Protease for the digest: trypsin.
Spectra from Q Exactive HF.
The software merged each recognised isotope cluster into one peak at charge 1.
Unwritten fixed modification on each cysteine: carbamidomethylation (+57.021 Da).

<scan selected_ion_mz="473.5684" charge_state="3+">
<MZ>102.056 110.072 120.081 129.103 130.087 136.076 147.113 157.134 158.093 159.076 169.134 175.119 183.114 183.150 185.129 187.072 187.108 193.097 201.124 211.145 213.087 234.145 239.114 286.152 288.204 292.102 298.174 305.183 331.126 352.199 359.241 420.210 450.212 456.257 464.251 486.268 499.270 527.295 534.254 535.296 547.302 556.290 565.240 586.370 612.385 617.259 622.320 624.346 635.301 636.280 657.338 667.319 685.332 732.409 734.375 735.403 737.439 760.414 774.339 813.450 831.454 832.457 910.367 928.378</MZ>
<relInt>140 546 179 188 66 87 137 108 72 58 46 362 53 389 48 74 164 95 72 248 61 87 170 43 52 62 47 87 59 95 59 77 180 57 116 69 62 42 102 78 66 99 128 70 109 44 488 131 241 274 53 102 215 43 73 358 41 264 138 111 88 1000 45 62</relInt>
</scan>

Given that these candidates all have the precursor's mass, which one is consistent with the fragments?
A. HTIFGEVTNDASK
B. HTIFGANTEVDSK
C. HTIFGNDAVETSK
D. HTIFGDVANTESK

Option A.

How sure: high, 99%
Fragment ions: 110.072 -> imm. H, 635.301 -> y6, 685.332 -> b6, 129.103 -> y1-H2O, 120.081 -> imm. F, 239.114 -> b2, 102.056 -> imm. E, 147.113 -> y1, 534.254 -> y5, 667.319 -> b6-H2O, 556.290 -> b5, 352.199 -> b3, 234.145 -> y2, 305.183 -> y3, 420.210 -> y4, 734.375 -> y7, 130.087 -> y1-NH3, 499.270 -> b4, 331.126 -> int(TND), 657.338 -> a6